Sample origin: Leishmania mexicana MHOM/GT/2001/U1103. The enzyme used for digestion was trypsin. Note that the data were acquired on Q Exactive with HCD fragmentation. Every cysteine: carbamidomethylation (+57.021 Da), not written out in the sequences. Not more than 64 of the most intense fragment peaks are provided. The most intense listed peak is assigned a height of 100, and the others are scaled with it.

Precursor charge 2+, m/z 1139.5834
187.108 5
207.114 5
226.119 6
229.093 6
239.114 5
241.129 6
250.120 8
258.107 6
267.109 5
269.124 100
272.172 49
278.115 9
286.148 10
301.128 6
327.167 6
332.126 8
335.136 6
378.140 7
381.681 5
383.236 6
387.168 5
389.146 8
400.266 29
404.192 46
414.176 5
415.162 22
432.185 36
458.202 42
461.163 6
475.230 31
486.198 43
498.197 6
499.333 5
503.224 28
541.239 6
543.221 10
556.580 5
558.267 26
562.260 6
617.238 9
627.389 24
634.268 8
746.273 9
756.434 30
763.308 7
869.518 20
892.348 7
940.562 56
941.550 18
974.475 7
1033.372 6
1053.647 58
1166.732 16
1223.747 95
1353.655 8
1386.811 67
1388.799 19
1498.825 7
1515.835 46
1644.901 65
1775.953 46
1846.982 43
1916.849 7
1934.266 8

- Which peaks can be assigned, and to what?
  241.13 (a3), 250.12 (int NY-CO), 258.11 (int EQ), 269.12 (b3), 272.17 (y2), 278.12 (int NY), 332.13 (int AME), 335.14 (int GNY), 383.24 (y3-NH3), 400.27 (y3), 404.19 (a4), 414.18 (b4-H2O), 415.16 (b4-NH3), 432.19 (b4), 475.23 (a5), 486.20 (b5-NH3), 499.33 (y4), 503.22 (b5), 617.24 (b6-NH3), 627.39 (y5), 634.27 (b6), 746.27 (b7-NH3), 756.43 (y6), 763.31 (b7), 869.52 (y7), 892.35 (b8), 940.56 (y8), 1053.65 (y9), 1166.73 (y10), 1223.75 (y11), 1386.81 (y12), 1498.83 (y13-NH3), 1515.84 (y13), 1644.90 (y14), 1775.95 (y15), 1846.98 (y16)

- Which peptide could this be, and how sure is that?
  PGNYAMEEYGIIALEQVKPR
Confidence: 0.95

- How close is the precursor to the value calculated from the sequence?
  That is an error of +2.6 ppm, since the calculated m/z is 1139.5805.

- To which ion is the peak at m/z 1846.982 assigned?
  That's y16 at m/z 1846.982, in other words the last 16 residues (AMEEYGIIALEQVKPR), charge 1+.